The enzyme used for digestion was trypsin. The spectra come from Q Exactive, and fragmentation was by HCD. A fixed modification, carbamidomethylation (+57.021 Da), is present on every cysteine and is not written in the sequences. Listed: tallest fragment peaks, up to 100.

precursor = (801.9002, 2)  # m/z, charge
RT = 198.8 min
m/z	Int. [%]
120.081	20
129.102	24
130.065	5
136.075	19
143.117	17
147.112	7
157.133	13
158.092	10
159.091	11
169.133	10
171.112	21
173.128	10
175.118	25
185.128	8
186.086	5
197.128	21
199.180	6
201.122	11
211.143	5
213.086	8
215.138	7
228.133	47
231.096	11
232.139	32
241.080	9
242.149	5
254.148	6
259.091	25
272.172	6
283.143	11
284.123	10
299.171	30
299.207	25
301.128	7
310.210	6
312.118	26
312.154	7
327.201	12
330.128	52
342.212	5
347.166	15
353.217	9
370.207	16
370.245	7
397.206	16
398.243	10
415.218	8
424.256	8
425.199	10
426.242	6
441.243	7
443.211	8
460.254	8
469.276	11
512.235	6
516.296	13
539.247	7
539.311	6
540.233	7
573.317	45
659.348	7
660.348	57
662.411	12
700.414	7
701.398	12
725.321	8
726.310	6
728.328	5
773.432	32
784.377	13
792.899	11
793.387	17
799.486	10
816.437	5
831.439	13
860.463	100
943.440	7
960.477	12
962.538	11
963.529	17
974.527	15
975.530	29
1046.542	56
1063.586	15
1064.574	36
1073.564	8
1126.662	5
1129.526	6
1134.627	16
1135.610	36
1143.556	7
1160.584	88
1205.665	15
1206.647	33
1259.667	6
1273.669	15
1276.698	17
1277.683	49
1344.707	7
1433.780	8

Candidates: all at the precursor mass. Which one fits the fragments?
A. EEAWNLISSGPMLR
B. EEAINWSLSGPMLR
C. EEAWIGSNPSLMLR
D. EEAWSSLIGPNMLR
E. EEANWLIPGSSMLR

B
Series b and y, matched ions: 10 for A, 14 for B, 6 for C, 5 for D and 6 for E.

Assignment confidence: confident, 99%
Fragment assignments: 860.463 [y8], 1160.584 [y10], 660.348 [y6], 1046.542 [y9], 330.128 [b3], 228.133 [IN internal], 573.317 [y5], 773.432 [y7], 299.171 [AIN internal], 312.118 [b3-H2O], 259.091 [b2], 175.118 [y1], 793.387 [parent-NH3++], 1273.669 [y11], 516.296 [y4], 157.133 [AI-CO internal], 159.091 [W immonium], 201.122 [SL internal], 792.899 [parent-H2O++], 231.096 [a2], 173.128 [SL-CO internal], 158.092 [y1-NH3], 425.199 [b4-H2O], 241.080 [b2-H2O], 185.128 [AI internal], 415.218 [a4], 725.321 [b6-H2O], 443.211 [b4], 540.233 [b5-NH3], 1344.707 [y12], 301.128 [NW internal], 1143.556 [y10-NH3], 943.440 [b8], 539.247 [b5-H2O], 726.310 [b6-NH3]